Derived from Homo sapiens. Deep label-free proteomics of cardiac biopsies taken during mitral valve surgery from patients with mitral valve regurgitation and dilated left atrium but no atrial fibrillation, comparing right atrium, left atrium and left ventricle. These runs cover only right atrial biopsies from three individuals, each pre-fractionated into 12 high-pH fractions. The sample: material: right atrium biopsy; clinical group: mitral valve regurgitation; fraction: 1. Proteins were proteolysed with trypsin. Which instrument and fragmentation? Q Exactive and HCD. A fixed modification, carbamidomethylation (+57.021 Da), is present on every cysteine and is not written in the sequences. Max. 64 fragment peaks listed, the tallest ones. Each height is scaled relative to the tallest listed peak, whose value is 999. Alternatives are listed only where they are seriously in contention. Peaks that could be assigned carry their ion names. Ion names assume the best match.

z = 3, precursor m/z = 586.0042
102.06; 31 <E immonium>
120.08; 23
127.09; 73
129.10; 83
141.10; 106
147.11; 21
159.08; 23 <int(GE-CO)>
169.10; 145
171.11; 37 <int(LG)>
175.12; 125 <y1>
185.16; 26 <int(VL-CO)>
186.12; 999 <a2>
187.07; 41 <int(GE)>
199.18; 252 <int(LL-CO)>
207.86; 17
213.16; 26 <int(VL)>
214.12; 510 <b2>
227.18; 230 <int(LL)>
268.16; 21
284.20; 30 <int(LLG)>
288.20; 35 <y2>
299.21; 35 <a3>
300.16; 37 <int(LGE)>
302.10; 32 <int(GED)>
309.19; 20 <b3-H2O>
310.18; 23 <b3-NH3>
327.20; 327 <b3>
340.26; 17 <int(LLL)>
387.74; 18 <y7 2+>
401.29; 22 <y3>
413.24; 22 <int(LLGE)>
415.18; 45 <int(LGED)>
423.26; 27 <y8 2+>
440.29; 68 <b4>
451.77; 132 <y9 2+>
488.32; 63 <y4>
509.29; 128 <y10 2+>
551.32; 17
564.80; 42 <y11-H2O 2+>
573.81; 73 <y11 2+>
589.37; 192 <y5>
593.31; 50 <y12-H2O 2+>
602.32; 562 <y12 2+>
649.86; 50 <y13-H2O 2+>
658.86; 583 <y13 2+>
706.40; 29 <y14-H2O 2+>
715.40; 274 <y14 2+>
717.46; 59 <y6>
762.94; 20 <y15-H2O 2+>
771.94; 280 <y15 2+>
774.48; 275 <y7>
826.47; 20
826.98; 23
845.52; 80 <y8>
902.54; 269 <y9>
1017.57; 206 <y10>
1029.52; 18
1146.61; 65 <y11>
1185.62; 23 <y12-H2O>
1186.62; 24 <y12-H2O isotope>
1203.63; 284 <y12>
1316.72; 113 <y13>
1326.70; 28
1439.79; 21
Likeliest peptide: NVLLLGEDGAGKTSLIR
ID confidence: 99%
Modifications: none | Elemental formula: C76H134N22O25 | Error: +1.0 ppm | Share of listed intensity explained: 92% | Cleavages seen: 15 of 16 | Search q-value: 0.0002 | Source protein: Cytoplasmic dynein 1 light intermediate chain 1 (DYNC1LI1, Q9Y6G9) | Measured neutral mass: 1754.991 Da | Order taken from the database: N1-V2